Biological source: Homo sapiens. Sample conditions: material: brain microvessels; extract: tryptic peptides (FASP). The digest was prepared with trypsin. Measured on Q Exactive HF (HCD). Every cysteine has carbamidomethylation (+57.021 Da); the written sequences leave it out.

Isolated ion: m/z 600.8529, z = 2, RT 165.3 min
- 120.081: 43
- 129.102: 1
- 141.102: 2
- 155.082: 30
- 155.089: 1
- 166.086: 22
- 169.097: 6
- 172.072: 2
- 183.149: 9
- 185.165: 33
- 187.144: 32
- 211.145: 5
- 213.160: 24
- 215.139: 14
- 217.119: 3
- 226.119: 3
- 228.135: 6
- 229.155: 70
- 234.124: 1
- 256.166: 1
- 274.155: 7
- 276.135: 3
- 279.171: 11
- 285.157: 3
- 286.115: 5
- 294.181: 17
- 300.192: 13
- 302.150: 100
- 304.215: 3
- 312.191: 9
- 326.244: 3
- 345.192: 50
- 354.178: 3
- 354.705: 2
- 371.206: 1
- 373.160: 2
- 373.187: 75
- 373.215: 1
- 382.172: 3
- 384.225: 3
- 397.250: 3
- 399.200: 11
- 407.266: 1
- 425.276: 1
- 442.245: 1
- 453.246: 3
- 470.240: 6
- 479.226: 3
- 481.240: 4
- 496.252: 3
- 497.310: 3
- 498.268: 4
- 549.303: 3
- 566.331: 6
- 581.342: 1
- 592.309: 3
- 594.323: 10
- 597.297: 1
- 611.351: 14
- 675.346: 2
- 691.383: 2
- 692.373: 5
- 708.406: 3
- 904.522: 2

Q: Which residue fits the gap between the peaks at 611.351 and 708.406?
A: That is a gap of 97.055, so it matches proline (P) (residue mass 97.053).

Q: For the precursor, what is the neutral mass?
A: Take the m/z, subtract 1.00728, multiply what remains by 2, and you get 1199.691 Da.

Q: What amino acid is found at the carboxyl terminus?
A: Phenylalanine, i.e. F.

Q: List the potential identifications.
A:
1. LVINGNPITIF 0.99

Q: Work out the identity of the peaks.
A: 120.081 = F immonium, 166.086 = y1, 185.165 = a2, 213.160 = b2, 279.171 = y2, 285.157 = int ING, 286.115 = int NGN, 294.181 = int PIT-18, 312.191 = int PIT, 326.244 = b3, 384.225 = int VING, 399.200 = int INGN, 425.276 = int PITI, 497.310 = b5, 594.323 = b6-17, 611.351 = b6, 691.383 = b7-17, 708.406 = b7, 904.522 = b9-18